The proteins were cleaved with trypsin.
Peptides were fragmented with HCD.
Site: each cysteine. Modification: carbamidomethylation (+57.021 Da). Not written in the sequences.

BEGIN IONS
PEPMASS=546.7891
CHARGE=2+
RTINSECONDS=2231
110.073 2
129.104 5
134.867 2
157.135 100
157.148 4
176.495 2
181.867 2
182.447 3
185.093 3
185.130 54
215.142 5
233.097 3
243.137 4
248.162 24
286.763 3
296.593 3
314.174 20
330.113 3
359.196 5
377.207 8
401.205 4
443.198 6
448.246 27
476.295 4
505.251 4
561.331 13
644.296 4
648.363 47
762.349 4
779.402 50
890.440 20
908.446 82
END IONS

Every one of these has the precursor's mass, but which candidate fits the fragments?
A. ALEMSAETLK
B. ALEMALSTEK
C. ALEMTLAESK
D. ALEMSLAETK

Which one? D, ALEMSLAETK. Ion types: b and y; matched: 6 for A, 6 for B, 5 for C and 9 for D.

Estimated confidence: confident, 99%
Ions assigned: 157.135 a2 | 908.446 y8 | 185.130 b2 | 779.402 y7 | 648.363 y6 | 448.246 y4 | 248.162 y2 | 890.440 y8-H2O | 314.174 b3 | 561.331 y5 | 377.207 y3 | 129.104 y1-H2O | 215.142 internal LE-CO | 359.196 y3-H2O | 243.137 internal LE | 401.205 internal SLAE